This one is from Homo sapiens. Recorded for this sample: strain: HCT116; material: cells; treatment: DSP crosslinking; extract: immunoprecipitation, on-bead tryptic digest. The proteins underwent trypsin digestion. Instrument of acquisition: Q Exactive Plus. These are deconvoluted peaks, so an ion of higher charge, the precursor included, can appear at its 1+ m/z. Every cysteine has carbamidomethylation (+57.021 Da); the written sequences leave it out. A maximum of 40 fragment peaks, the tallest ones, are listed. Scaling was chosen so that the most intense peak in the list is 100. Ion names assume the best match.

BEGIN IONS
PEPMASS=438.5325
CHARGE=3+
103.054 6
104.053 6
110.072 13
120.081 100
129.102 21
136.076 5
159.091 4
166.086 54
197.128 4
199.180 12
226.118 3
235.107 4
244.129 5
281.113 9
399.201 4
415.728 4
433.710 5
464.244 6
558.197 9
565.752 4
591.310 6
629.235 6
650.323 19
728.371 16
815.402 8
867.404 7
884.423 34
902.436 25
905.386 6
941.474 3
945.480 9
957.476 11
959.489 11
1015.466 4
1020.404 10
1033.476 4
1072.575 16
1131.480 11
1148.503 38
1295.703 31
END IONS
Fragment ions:
166.086	y1
281.113	y2
244.129	b2
591.310	b5
728.371	b6
815.402	b7
902.436	b8
1033.476	b9
1148.503	b10
226.118	b2-H2O
399.201	b7-H2O²⁺
884.423	b8-H2O
1015.466	b9-H2O
1131.480	b10-NH3
565.752	b10-H2O²⁺
104.053	Imm-M
110.072	Imm-H
120.081	Imm-F
136.076	Imm-Y
Proposed sequence: KDYLAHSSMDF, almost certain
Monoisotopic mass: 1312.5758 Da; Matched intensity: 63%; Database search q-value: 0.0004; Species: Homo sapiens; Neutral mass: 1312.576 Da; Order taken from the database: K1-D2, Y3-A5